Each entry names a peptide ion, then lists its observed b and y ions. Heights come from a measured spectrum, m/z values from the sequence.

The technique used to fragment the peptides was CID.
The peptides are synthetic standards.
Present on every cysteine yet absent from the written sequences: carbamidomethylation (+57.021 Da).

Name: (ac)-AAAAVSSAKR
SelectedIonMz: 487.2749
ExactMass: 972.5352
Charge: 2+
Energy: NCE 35
mz: [175.119, 185.092, 256.129, 274.661, 303.214, 324.195, 327.166, 359.714, 374.251, 395.233, 400.219, 426.235, 430.751, 461.283, 513.267, 548.315, 600.299, 647.383, 671.336, 718.421, 789.458, 799.431, 860.495]
int: [10, 28, 63, 2, 8, 6, 74, 17, 7, 33, 1, 19, 39, 25, 9, 100, 1, 73, 1, 43, 8, 3, 1]
ion: ["y1", "b2", "b3", "y5++", "y2", "y6++", "b4", "y7++", "y3", "y8++", "b9++", "b5", "y9++", "y4", "b6", "y5", "b7", "y6", "b8", "y7", "y8", "b9", "y9"]

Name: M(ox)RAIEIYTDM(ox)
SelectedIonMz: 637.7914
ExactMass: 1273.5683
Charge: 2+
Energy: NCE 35
mz: [281.080, 304.144, 375.181, 382.128, 447.231, 488.265, 497.755, 545.191, 555.268, 617.308, 658.275, 730.392, 787.318, 893.455, 900.402, 971.439, 994.503, 1109.530]
int: [19, 1, 2, 37, 3, 23, 2, 88, 8, 28, 16, 100, 13, 74, 1, 2, 28, 23]
ion: ["y2", "b2", "b3", "y3", "b7++", "b4", "b8++", "y4", "b9++", "b5", "y5", "b6", "y6", "b7", "y7", "y8", "b8", "b9"]

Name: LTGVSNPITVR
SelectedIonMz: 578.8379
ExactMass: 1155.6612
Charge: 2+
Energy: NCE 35
mz: [175.119, 215.139, 272.160, 274.187, 371.229, 375.235, 393.727, 458.261, 471.772, 488.319, 522.296, 572.304, 585.372, 699.415, 782.441, 786.447, 883.488, 885.515, 942.537, 982.557, 1043.584]
int: [3, 12, 3, 4, 17, 15, 3, 5, 13, 2, 23, 4, 46, 28, 5, 100, 1, 6, 55, 2, 2]
ion: ["y1", "b2", "b3", "y2", "b4", "y3", "y7++", "b5", "y9++", "y4", "y10++", "b6", "y5", "y6", "b8", "y7", "b9", "y8", "y9", "b10", "y10"]

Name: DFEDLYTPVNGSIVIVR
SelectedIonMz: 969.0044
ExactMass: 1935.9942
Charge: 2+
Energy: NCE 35
mz: [387.271, 392.145, 486.340, 507.172, 527.324, 599.424, 620.256, 659.380, 686.456, 743.477, 773.435, 783.320, 837.957, 857.520, 884.367, 911.491, 956.589, 1053.641, 1080.488, 1154.689, 1194.531, 1317.753, 1338.585, 1430.837, 1451.669, 1545.864, 1550.737, 1762.890]
int: [2, 10, 13, 8, 3, 7, 15, 3, 8, 7, 2, 39, 8, 13, 57, 5, 7, 100, 2, 48, 10, 21, 3, 5, 5, 5, 5, 3]
ion: ["y3", "b3", "y4", "b4", "y10++", "y5", "b5", "y12++", "y6", "y7", "y14++", "b6", "y15++", "y8", "b7", "y16++", "y9", "y10", "b9", "y11", "b10", "y12", "b12", "y13", "b13", "y14", "b14", "b16"]